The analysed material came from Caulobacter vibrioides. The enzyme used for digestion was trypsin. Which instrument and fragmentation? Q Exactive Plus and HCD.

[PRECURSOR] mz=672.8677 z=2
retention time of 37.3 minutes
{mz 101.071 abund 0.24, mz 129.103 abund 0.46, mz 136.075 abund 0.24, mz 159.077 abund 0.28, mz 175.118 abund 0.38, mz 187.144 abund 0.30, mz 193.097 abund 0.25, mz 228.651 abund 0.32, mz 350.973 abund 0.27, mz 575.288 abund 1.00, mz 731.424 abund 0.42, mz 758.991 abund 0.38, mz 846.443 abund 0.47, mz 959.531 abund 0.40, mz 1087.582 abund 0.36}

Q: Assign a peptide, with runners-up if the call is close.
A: TGVQLDWEIKR
Match probability: 0.99
Other contenders: none

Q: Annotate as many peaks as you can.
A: 846.443 y6, 731.424 y5, 959.531 y7, 175.118 y1, 1087.582 y8, 159.077 b2, 101.071 immonium Q

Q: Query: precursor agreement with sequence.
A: The computed m/z is 672.8672; the error is therefore +0.8 ppm.